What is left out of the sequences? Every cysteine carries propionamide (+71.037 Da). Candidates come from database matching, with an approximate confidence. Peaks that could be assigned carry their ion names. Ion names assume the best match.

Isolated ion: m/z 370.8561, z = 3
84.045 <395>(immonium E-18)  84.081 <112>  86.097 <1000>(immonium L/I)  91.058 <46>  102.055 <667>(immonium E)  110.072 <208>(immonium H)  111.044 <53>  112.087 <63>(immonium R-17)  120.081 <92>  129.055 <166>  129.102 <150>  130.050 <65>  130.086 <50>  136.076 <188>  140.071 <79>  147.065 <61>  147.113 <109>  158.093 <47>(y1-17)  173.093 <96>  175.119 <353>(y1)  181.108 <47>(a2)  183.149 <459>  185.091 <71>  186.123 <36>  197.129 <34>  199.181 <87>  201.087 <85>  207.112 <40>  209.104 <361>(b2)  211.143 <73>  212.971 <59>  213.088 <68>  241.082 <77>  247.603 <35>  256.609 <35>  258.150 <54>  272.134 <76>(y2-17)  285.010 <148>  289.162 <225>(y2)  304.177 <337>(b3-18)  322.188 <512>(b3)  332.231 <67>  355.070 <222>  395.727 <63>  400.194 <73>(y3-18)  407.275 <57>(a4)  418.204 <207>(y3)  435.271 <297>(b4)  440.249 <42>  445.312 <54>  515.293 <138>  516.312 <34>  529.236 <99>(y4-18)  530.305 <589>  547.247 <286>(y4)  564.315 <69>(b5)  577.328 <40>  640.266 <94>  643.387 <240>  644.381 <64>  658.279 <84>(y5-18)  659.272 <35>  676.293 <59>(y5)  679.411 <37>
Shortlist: {"HALLEEENR": "99%"}
Modified residues: none
Calculated mass: 1109.5465 Da
Measured neutral mass: 1109.546 Da
Stretches of unproven order: H1-A2

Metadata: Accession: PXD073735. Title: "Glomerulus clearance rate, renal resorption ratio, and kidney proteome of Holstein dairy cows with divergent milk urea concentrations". Species: Bos taurus. Digestion: trypsin. MS instrument: Q Exactive HF.